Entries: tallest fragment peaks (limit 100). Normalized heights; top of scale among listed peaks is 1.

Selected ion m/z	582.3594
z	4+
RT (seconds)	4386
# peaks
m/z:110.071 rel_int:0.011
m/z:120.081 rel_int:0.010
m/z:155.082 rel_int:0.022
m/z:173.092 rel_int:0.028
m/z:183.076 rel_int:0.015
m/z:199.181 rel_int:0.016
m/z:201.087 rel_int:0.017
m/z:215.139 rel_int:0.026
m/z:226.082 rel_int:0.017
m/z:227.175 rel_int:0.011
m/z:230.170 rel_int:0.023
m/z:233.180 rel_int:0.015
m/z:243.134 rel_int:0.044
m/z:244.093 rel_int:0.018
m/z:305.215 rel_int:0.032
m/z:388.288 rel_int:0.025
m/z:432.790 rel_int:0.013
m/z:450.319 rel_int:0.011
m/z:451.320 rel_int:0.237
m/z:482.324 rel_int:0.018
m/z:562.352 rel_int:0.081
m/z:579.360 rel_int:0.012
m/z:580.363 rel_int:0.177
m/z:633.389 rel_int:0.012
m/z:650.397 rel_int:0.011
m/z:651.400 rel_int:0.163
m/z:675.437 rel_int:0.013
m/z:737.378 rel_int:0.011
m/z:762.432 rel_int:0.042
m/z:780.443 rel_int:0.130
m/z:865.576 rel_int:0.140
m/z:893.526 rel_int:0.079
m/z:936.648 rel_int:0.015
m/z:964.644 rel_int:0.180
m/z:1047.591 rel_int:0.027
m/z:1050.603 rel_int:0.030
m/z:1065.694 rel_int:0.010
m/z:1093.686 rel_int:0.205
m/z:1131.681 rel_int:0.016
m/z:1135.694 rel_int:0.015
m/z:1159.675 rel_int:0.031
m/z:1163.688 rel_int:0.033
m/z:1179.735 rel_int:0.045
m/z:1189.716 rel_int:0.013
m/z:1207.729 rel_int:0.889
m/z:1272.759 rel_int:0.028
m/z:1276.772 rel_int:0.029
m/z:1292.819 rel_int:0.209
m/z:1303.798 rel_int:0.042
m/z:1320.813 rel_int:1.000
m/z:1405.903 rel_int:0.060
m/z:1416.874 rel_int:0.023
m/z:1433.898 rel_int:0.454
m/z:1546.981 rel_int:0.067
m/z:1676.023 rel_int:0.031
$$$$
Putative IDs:
1. (tmtpro)-QK(tmtpro)VENLLLEAEK(tmtpro)	confident, 99%
Modifications: a TMTpro tag on the N-terminus, a TMTpro tag on K2 and a TMTpro tag on K12
Calculated monoisotopic mass: 2325.4089 Da
Explained intensity: 92%
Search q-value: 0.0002
Protein match: Rho-associated protein kinase 2 (Rock2, Q62868)
Protein's organism: Rattus norvegicus
Residues the ladder does not order: Q1-K2
Interpreted peaks: y1 451.320 | y2 580.363 | y3 651.400 | y4 780.443 | y5 893.526 | b2 865.576 | b3 964.644 | b4 1093.686 | b5 1207.729 | b6 1320.813 | b7 1433.898 | b8 1546.981 | b9 1676.023 | y2-18 562.352 | y3-18 633.389 | y4-18 762.432 | b5-18 1189.716 | b6-17 1303.798 | b7-17 1416.874 | a3 936.648 | a4 1065.694 | a5 1179.735 | a6 1292.819 | a7 1405.903 | int. EA-28 173.092 | int. EA-18 183.076 | int. LL-28 199.181 | int. EA 201.087 | int. LE-28 215.139 | int. EN-18 226.082 | int. LL 227.175 | int. LE 243.134 | int. EN 244.093 | cleaved tag 305.215

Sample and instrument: The material is from Rattus norvegicus. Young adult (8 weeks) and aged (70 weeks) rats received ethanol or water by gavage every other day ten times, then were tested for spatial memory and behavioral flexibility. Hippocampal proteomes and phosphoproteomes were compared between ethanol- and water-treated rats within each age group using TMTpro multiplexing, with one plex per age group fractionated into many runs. Sample details: material: hippocampus; time: aged (70 weeks old at start); tmt mix: ethanol gavage and water gavage rats; fraction: 7. Enzymatic digestion was performed using trypsin. Spectra were acquired on Q Exactive HF.